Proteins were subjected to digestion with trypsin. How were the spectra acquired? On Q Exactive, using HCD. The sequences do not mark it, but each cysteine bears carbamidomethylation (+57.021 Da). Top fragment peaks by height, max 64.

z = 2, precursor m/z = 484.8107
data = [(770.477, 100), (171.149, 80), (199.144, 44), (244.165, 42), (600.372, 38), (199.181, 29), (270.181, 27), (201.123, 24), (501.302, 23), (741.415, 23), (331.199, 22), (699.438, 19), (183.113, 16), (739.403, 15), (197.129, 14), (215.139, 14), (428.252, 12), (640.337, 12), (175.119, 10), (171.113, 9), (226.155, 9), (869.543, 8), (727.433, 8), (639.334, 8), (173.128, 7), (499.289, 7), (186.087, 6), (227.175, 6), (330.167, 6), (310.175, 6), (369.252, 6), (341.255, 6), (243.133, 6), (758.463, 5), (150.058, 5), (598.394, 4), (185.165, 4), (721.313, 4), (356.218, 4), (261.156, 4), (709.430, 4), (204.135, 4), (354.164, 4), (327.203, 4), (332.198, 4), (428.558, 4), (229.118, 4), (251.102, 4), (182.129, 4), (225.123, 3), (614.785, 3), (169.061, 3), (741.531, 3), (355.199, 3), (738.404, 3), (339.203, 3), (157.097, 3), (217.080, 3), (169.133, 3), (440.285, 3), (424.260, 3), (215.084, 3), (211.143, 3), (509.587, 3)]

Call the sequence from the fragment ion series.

Precursor at m/z 484.8107 and 2+, hence neutral mass 967.607 Da.

y series, read from the C-terminus, starting from water plus a proton (19.018):
y2 244.165: +225.147 = a gap that could be K + P
y3 331.199: +87.034 = S
y5 501.302: +170.103 = a gap that could be A + V, or G + L/I
y6 600.372: +99.070 = V
y7 699.438: +99.066 = V
y8 770.477: +71.039 = A
y9 869.543: +99.066 = V
Delta (MH+ - last y): 99.07 = V

In the b series, reading runs from the N-terminus and begins at a proton (1.007):
b2 199.144: +198.137 = possibly V + V
b3 270.181: +71.037 = A
b4 369.252: +99.071 = V

Combined: VVAVV[gap 170.103]S[gap 225.147]. These steps give only the mass of each gap.

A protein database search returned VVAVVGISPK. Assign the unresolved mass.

Gap 170.103 -> GI (170.106)
Gap 225.147 -> PK (225.148)
Calculated mass 967.607 Da; observed 967.607 Da.

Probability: 99%
Peak annotations: int. VG (157.10), int. VA (171.11), a2 (171.15), int. IS-CO (173.13), int. IS-H2O (183.11), b2 (199.14), int. IS (201.12), y2-H2O (226.16), y2 (244.17), b3 (270.18), int. AVVG (327.20), y3 (331.20), a4 (341.26), int. GISP (355.20), b4 (369.25), y5 (501.30), y6 (600.37), y7 (699.44), y8 (770.48), y9 (869.54)